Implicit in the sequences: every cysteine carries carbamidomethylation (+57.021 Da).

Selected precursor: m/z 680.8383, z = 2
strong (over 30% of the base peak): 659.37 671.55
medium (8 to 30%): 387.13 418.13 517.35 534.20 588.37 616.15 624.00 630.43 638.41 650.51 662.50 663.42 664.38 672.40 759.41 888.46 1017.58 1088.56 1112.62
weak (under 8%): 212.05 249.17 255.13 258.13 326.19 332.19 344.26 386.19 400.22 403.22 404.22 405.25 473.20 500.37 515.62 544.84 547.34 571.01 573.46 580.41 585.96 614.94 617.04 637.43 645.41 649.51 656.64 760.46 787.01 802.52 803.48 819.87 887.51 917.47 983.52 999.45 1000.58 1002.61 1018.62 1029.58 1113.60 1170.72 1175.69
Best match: [Carbamyl]-AASAEEELNAGKK 90%
Modified residues: carbamylation on the N-terminus
Chemical formula: C55H93N17O23
Precursor mass error: -0.7 ppm
Share of listed intensity explained: 41%
Bond coverage: 10 of 12
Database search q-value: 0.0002
Source protein: Ribosomal RNA small subunit methyltransferase G (rsmG, P25813)
Organism: Bacillus subtilis
Measured neutral mass: 1359.662 Da
Peak labels:
  671.55 parent-H2O++
  624.00 y12++
  588.37 y11++
  888.46 y8
  1017.58 y9
  759.41 y7
  517.35 y5
  630.43 y6
  1088.56 y10
  386.19 y4-NH3
  1018.62 y9 isotope
  258.13 y2-NH3
  1029.58 b10
  326.19 b4-H2O
  255.13 b3-H2O
  473.20 b5
  403.22 y4
  999.45 y9-H2O
  760.46 y7 isotope
  1175.69 y11
  332.19 y3
  544.84 y10++
  344.26 b4

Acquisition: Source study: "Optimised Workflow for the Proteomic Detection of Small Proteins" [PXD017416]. Sample origin: Bacillus subtilis subsp. subtilis str. 168. The sample: strain: 168 trp+; material: cells; extract: Lys-C digest; method: LTQ Orbitrap Elite, CID. Fragmentation was done with CID. Fragment tolerance: 0.5 m/z.